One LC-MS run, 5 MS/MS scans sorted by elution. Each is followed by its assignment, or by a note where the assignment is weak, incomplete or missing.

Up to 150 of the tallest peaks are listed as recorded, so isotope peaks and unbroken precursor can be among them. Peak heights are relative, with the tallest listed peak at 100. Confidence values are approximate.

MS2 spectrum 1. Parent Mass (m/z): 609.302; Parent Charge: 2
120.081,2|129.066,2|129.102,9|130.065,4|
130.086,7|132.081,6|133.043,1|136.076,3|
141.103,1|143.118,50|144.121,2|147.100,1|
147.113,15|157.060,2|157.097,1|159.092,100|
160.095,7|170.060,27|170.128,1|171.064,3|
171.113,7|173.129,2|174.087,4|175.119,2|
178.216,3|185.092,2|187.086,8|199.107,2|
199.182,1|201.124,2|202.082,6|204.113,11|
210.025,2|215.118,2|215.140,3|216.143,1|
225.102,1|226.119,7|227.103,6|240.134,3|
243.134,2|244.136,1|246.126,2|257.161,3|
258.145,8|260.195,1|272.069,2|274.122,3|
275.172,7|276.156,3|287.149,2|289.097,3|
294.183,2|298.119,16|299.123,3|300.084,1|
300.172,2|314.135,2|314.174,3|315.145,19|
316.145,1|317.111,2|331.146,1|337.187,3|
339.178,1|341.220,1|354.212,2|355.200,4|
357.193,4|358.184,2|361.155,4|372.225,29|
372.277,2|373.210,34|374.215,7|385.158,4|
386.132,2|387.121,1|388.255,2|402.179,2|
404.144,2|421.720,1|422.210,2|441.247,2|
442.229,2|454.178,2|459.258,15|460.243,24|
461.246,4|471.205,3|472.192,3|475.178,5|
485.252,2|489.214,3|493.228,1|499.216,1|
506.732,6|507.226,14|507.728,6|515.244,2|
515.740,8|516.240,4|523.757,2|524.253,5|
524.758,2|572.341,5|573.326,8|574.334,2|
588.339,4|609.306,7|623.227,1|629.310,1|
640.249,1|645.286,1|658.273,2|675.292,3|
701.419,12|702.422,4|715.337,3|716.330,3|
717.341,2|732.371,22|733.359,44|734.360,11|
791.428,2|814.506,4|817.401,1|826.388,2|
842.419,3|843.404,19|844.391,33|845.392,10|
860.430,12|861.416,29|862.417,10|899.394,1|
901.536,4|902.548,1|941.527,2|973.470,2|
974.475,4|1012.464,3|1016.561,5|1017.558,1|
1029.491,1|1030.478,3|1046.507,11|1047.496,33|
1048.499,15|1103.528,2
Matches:
  GIWQ(deam)C(cam)LSPQK | 0.25
  GIWQC(cam)LSPQ(deam)K | 0.15
What each peak is for the first candidate:
ion	m/z
y1-18	129.102
y1-17	130.086
C(cam) immonium	133.043
a2	143.118
a2 M+1	144.121
y1	147.113
int. SP-28	157.097
W immonium	159.092
W immonium M+1	160.095
b2	171.113
int. LS-28	173.129
int. SP	185.092
int. LS	201.124
int. PQ	226.119
int. C(cam)L-28	246.126
y2-18	257.161
y2-17	258.145
int. C(cam)L	274.122
y2	275.172
int. IW	300.172
b3-18	339.178
y3-18	354.212
y3-17	355.200
b3	357.193
int. C(cam)LS	361.155
y3	372.225
y7-18^2+	422.210
y4-18	441.247
y4-17	442.229
y4	459.258
y8-18^2+	515.244
y8-17^2+	515.740
y8-17^2+ M+1	516.240
y8^2+	524.253
y8^2+ M+1	524.758
y5	572.341
precursor^2+	609.306
y6	732.371
y7-18	843.404
y7-17	844.391
y7-17 M+1	845.392
y7	861.416
y7 M+1	862.417
y8-18	1029.491
y8	1047.496
y8 M+1	1048.499

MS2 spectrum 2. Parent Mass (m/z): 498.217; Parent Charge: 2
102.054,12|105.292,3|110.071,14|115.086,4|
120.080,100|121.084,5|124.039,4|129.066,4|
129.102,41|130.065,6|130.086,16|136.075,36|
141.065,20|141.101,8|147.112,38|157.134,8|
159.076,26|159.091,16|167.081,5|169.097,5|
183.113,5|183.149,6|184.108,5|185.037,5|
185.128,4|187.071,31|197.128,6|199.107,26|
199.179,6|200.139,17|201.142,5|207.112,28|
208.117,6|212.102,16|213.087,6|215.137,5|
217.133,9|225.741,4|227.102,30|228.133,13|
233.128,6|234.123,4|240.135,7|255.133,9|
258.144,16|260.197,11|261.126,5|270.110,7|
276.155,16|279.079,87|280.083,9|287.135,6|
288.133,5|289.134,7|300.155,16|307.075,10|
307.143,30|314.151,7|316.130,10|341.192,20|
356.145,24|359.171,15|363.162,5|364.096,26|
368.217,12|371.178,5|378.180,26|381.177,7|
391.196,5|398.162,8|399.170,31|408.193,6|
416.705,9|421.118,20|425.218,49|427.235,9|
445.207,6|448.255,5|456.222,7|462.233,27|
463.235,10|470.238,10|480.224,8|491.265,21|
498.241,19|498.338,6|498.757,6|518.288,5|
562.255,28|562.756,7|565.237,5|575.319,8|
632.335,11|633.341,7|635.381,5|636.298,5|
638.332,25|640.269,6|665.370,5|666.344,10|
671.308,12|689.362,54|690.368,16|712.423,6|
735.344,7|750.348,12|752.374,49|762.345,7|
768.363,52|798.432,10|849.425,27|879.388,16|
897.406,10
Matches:
  C(pyrocam)YGGLWEK | 0.75
What each peak is:
ion	m/z
E immonium	102.054
y1-18	129.102
y1-17	130.086
Y immonium	136.075
y1	147.112
W immonium	159.091
int. GGL	228.133
y2-18	258.144
y2	276.155
a2	279.079
a2 M+1	280.083
b2	307.075
b3	364.096
int. YGGL	391.196
b4	421.118
y3-17	445.207
y3	462.233
y3 M+1	463.235
y4	575.319
y5	632.335
y5 M+1	633.341
y6	689.362
y6 M+1	690.368

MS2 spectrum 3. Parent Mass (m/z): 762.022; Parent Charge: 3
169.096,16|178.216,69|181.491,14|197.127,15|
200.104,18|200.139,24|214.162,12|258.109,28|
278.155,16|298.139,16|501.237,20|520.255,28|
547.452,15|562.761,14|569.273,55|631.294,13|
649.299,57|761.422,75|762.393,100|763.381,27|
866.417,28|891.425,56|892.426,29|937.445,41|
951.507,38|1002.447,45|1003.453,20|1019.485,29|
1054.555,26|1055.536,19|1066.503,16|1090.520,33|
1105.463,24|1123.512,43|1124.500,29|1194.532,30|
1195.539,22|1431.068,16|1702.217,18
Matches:
  C(pyrocam)KPSLPAEAEGAAQELENQMK | 0.70
What each peak is:
ion	m/z
int. PA	169.096
int. AQ	200.104
int. QE	258.109
y2	278.155
int. PAE	298.139
y8-18^2+	501.237
y4	520.255
b5	569.273
y5-18	631.294
y5	649.299
b8	866.417
y7	891.425
y7 M+1	892.426
b9	937.445
y8-17	1002.447
y8-17 M+1	1003.453
y8	1019.485
y9	1090.520
b11	1123.512

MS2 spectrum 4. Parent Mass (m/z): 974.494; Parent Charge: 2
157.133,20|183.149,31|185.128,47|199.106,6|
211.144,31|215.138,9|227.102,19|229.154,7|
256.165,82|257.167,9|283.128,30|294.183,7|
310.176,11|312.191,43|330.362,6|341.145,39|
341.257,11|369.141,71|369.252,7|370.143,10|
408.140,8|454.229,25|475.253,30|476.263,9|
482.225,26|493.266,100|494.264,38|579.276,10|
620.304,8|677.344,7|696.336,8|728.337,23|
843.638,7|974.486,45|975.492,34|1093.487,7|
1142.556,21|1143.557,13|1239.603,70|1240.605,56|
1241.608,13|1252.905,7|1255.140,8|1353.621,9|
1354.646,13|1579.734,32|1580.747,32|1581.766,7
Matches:
  LAALPENPPAIDW(ox)AYYK | 0.25
  LAALPENPP(ox)AIDWAYYK | 0.10
What each peak is for the first candidate:
ion	m/z
a2	157.133
b2	185.128
b3	256.165
b3 M+1	257.167
y2	310.176
int. PEN	341.145
a4	341.257
b4	369.252
int. LPEN	454.229
int. PPAID	494.264
y10^2+	620.304
int. PPAIDW(ox)	696.336
y9	1142.556
y9 M+1	1143.557
y10	1239.603
y10 M+1	1240.605
y10 M+2	1241.608
y13	1579.734
y13 M+1	1580.747

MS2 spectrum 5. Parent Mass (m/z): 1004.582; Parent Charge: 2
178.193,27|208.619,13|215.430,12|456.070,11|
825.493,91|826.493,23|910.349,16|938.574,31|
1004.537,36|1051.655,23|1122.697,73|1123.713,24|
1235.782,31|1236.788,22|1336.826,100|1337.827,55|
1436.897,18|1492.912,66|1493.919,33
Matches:
  TM(ox)GPIGVTLALLPLLQQAR | 0.80
  TMGP(ox)IGVTLALLPLLQQAR | 0.10
What each peak is for the first candidate:
ion	m/z
y7	825.493
y7 M+1	826.493
y8	938.574
y9	1051.655
y10	1122.697
y11	1235.782
y11 M+1	1236.788
y12	1336.826
y12 M+1	1337.827
y14	1492.912
y14 M+1	1493.919

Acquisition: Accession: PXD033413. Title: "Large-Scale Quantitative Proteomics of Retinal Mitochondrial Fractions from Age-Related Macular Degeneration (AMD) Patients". The specimen is from Homo sapiens. Digestion enzyme: trypsin. The mass spectrometer was Orbitrap Fusion Lumos.